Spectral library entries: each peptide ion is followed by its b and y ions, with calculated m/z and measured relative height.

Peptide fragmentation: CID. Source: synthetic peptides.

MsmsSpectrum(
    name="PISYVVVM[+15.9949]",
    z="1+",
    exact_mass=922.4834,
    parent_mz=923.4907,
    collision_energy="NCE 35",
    ms2=[
    (659.376, 100, "b(6)"),
    (758.445, 73, "b(7)"),
    (560.308, 51, "b(5)"),
    (461.239, 16, "b(4)"),
    (463.258, 6, "y(4)"),
    (713.354, 6, "y(6)"),
    (298.176, 5, "b(3)"),
    (364.190, 4, "y(3)"),
    (626.322, 4, "y(5)"),
    (265.122, 1, "y(2)")
]
)

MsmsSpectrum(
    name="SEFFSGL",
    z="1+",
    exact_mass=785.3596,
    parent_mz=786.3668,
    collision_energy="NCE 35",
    ms2=[
    (598.251, 100, "b(5)"),
    (570.292, 98, "y(5)"),
    (511.219, 79, "b(4)"),
    (655.272, 69, "b(6)"),
    (364.150, 63, "b(3)"),
    (423.224, 49, "y(4)"),
    (699.335, 11, "y(6)"),
    (276.155, 7, "y(3)")
]
)

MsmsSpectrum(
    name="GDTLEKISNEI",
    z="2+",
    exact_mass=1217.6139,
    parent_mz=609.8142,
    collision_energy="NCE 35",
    ms2=[
    (544.267, 100, "b(10)++"),
    (479.746, 25, "b(9)++"),
    (844.441, 11, "b(8)"),
    (516.230, 10, "b(5)"),
    (757.409, 10, "b(7)"),
    (703.398, 9, "y(6)"),
    (832.441, 9, "y(7)"),
    (1087.527, 9, "b(10)"),
    (462.219, 6, "y(4)"),
    (575.304, 6, "y(5)"),
    (581.304, 6, "y(10)++"),
    (375.187, 5, "y(3)"),
    (958.484, 5, "b(9)"),
    (387.187, 4, "b(4)"),
    (523.790, 4, "y(9)++"),
    (945.525, 4, "y(8)"),
    (261.145, 2, "y(2)"),
    (416.724, 2, "y(7)++"),
    (473.266, 2, "y(8)++"),
    (644.325, 2, "b(6)"),
    (274.103, 1, "b(3)")
]
)

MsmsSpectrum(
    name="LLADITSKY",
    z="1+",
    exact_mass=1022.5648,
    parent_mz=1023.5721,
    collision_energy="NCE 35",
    ms2=[
    (842.498, 100, "b(8)"),
    (498.256, 70, "y(4)"),
    (714.403, 52, "b(7)"),
    (611.340, 49, "y(5)"),
    (627.371, 43, "b(6)"),
    (413.239, 42, "b(4)"),
    (526.324, 35, "b(5)"),
    (797.404, 34, "y(7)"),
    (726.367, 23, "y(6)"),
    (397.208, 17, "y(3)"),
    (310.176, 12, "y(2)"),
    (910.488, 4, "y(8)"),
    (298.213, 1, "b(3)")
]
)

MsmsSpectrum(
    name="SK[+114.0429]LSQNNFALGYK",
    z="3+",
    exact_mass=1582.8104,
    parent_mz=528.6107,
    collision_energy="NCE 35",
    ms2=[
    (517.257, 100, "b(8)++"),
    (551.319, 53, "y(5)"),
    (443.261, 36, "b(3)"),
    (698.387, 33, "y(6)"),
    (552.775, 22, "b(9)++"),
    (480.282, 21, "y(4)"),
    (367.198, 18, "y(3)"),
    (627.828, 17, "y(11)++"),
    (330.177, 15, "b(2)"),
    (571.285, 12, "y(10)++"),
    (463.740, 11, "y(8)++"),
    (386.701, 10, "b(6)++"),
    (812.430, 9, "y(7)"),
    (658.352, 8, "b(5)"),
    (406.719, 5, "y(7)++"),
    (609.317, 5, "b(10)++"),
    (719.360, 4, "b(12)++"),
    (772.395, 4, "b(6)"),
    (926.473, 4, "y(8)"),
    (310.176, 3, "y(2)"),
    (349.697, 3, "y(6)++"),
    (637.828, 3, "b(11)++"),
    (886.438, 2, "b(7)"),
    (276.163, 1, "y(5)++")
]
)

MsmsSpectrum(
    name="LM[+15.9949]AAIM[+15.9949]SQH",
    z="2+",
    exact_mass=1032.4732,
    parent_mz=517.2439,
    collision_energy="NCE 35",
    ms2=[
    (773.361, 100, "y(7)"),
    (261.127, 26, "b(2)"),
    (702.324, 25, "y(6)"),
    (460.702, 23, "y(8)++"),
    (631.287, 23, "y(5)"),
    (403.201, 17, "b(4)"),
    (332.164, 14, "b(3)"),
    (371.167, 10, "y(3)"),
    (663.320, 6, "b(6)"),
    (878.411, 4, "b(8)"),
    (156.077, 2, "y(1)"),
    (387.184, 1, "y(7)++"),
    (920.396, 1, "y(8)")
]
)

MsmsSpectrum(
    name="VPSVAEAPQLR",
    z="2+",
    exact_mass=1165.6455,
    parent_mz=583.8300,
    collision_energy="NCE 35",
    ms2=[
    (534.296, 100, "y(10)++"),
    (784.431, 80, "y(7)"),
    (513.314, 71, "y(4)"),
    (713.394, 49, "y(6)"),
    (970.532, 31, "y(9)"),
    (454.266, 21, "b(5)"),
    (654.346, 20, "b(7)"),
    (751.398, 20, "b(8)"),
    (284.160, 15, "b(3)"),
    (383.229, 14, "b(4)"),
    (883.500, 12, "y(8)"),
    (197.128, 10, "b(2)"),
    (357.201, 9, "y(6)++"),
    (485.769, 8, "y(9)++"),
    (442.253, 7, "y(8)++"),
    (392.719, 6, "y(7)++"),
    (175.119, 5, "y(1)"),
    (416.262, 4, "y(3)"),
    (992.541, 4, "b(10)"),
    (288.203, 3, "y(2)"),
    (879.457, 2, "b(9)"),
    (1067.584, 2, "y(10)")
]
)

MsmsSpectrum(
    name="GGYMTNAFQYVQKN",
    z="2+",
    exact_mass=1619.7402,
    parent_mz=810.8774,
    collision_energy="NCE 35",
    ms2=[
    (779.405, 100, "y(6)"),
    (1360.599, 98, "b(12)"),
    (744.851, 78, "b(13)++"),
    (651.346, 63, "y(5)"),
    (753.856, 63, "y(12)++"),
    (926.473, 53, "y(7)"),
    (970.409, 47, "b(9)"),
    (1232.541, 45, "b(11)"),
    (389.214, 35, "y(3)"),
    (1111.553, 33, "y(9)"),
    (782.367, 31, "y(13)++"),
    (695.282, 27, "b(7)"),
    (1133.472, 27, "b(10)"),
    (261.156, 24, "y(2)"),
    (672.324, 24, "y(11)++"),
    (842.350, 22, "b(8)"),
    (488.283, 14, "y(4)"),
    (1212.601, 14, "y(10)"),
    (997.510, 12, "y(8)"),
    (1343.641, 10, "y(11)"),
    (606.804, 8, "y(10)++"),
    (624.245, 8, "b(6)"),
    (463.740, 6, "y(7)++"),
    (510.202, 6, "b(5)")
]
)

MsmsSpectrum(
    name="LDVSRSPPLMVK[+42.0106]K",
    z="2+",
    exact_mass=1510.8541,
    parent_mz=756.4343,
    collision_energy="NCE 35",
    ms2=[
    (642.379, 100, "y(11)++"),
    (1195.650, 43, "b(11)"),
    (1096.582, 30, "b(10)"),
    (1365.756, 22, "b(12)"),
    (317.218, 20, "y(2)"),
    (854.517, 17, "y(7)"),
    (965.541, 14, "b(9)"),
    (658.352, 12, "b(6)"),
    (416.287, 10, "y(3)"),
    (941.549, 10, "y(8)"),
    (547.327, 9, "y(4)"),
    (571.320, 9, "b(5)"),
    (683.382, 6, "b(12)++"),
    (1097.650, 6, "y(9)"),
    (548.795, 3, "b(10)++"),
    (699.892, 3, "y(12)++"),
    (415.219, 2, "b(4)"),
    (426.732, 2, "b(8)++"),
    (483.274, 2, "b(9)++"),
    (592.845, 2, "y(10)++"),
    (598.329, 2, "b(11)++"),
    (660.411, 2, "y(5)"),
    (852.457, 2, "b(8)"),
    (1184.682, 1, "y(10)")
]
)

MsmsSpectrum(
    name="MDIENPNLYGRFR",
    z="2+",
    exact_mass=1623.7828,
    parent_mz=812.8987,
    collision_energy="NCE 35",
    ms2=[
    (689.865, 100, "y(11)++"),
    (568.802, 25, "y(9)++"),
    (511.780, 4, "y(8)++"),
    (698.373, 3, "y(5)"),
    (1022.553, 3, "y(8)"),
    (535.310, 2, "y(4)"),
    (633.323, 2, "y(10)++"),
    (1450.678, 2, "b(12)"),
    (322.187, 1, "y(2)"),
    (360.159, 1, "b(3)"),
    (747.378, 1, "y(12)++")
]
)

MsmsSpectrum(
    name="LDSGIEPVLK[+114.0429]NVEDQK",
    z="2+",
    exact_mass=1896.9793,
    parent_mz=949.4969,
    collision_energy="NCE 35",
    ms2=[
    (1623.822, 100, "b(14)"),
    (732.352, 69, "y(6)"),
    (1166.642, 47, "b(10)"),
    (892.955, 42, "y(15)++"),
    (519.241, 31, "y(4)"),
    (618.309, 27, "y(5)"),
    (1379.753, 26, "b(12)"),
    (615.298, 22, "b(6)"),
    (1283.695, 21, "y(10)"),
    (1508.796, 20, "b(13)"),
    (390.198, 19, "y(3)"),
    (1280.684, 15, "b(11)"),
    (275.171, 13, "y(2)"),
    (812.415, 12, "b(14)++"),
    (811.420, 8, "b(8)"),
    (876.444, 8, "b(15)++"),
    (835.441, 7, "y(14)++"),
    (924.504, 7, "b(9)"),
    (486.256, 6, "b(5)"),
    (1525.822, 6, "y(12)"),
    (1751.881, 6, "b(15)"),
    (712.351, 5, "b(7)"),
    (754.901, 5, "b(13)++"),
    (763.415, 5, "y(12)++"),
    (791.925, 5, "y(13)++"),
    (373.172, 4, "b(4)"),
    (583.824, 4, "b(10)++"),
    (690.380, 4, "b(12)++"),
    (593.825, 3, "y(9)++"),
    (642.351, 3, "y(10)++"),
    (706.873, 3, "y(11)++"),
    (544.291, 2, "y(8)++"),
    (1087.574, 2, "y(8)"),
    (1186.643, 2, "y(9)")
]
)

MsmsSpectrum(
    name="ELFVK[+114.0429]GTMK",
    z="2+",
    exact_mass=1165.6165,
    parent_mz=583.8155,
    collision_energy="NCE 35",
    ms2=[
    (462.752, 100, "y(7)++"),
    (678.360, 93, "y(5)"),
    (436.222, 87, "y(4)"),
    (777.429, 43, "y(6)"),
    (924.497, 43, "y(7)"),
    (731.409, 40, "b(5)"),
    (489.271, 23, "b(4)"),
    (390.202, 22, "b(3)"),
    (519.294, 20, "y(8)++"),
    (243.134, 19, "b(2)"),
    (389.218, 15, "y(6)++"),
    (1020.518, 15, "b(8)"),
    (1037.581, 15, "y(8)"),
    (339.684, 11, "y(5)++"),
    (510.763, 8, "b(8)++"),
    (445.243, 6, "b(7)++"),
    (788.430, 6, "b(6)"),
    (889.478, 6, "b(7)"),
    (218.615, 5, "y(4)++"),
    (379.201, 5, "y(3)"),
    (278.153, 3, "y(2)"),
    (366.208, 2, "b(5)++")
]
)

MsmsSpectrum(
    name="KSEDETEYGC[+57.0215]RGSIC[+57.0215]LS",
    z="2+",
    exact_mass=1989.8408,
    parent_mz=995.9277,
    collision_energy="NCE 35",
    ms2=[
    (943.406, 100, "b(16)++"),
    (1172.519, 38, "y(10)"),
    (1009.455, 33, "y(9)"),
    (1531.652, 28, "y(13)"),
    (886.864, 27, "b(15)++"),
    (952.434, 22, "y(8)"),
    (1402.609, 19, "y(12)"),
    (792.403, 15, "y(7)"),
    (819.337, 15, "b(7)"),
    (1301.561, 15, "y(11)"),
    (460.204, 13, "b(4)"),
    (931.880, 12, "y(16)++"),
    (1612.691, 11, "b(14)"),
    (806.849, 10, "b(14)++"),
    (1862.753, 10, "y(16)"),
    (982.400, 9, "b(8)"),
    (1355.553, 8, "b(11)"),
    (1646.678, 8, "y(14)"),
    (750.307, 5, "b(13)++"),
    (1775.721, 5, "y(15)"),
    (589.246, 4, "b(5)"),
    (690.294, 4, "b(6)"),
    (1199.452, 4, "b(10)"),
    (586.763, 3, "y(10)++"),
    (888.364, 3, "y(15)++"),
    (1039.422, 3, "b(9)"),
    (1412.575, 3, "b(12)"),
    (1499.607, 3, "b(13)"),
    (345.177, 2, "b(3)"),
    (379.165, 2, "y(3)"),
    (678.280, 2, "b(11)++"),
    (701.808, 2, "y(12)++"),
    (706.791, 2, "b(12)++"),
    (766.329, 2, "y(13)++"),
    (823.843, 2, "y(14)++"),
    (636.302, 1, "y(6)")
]
)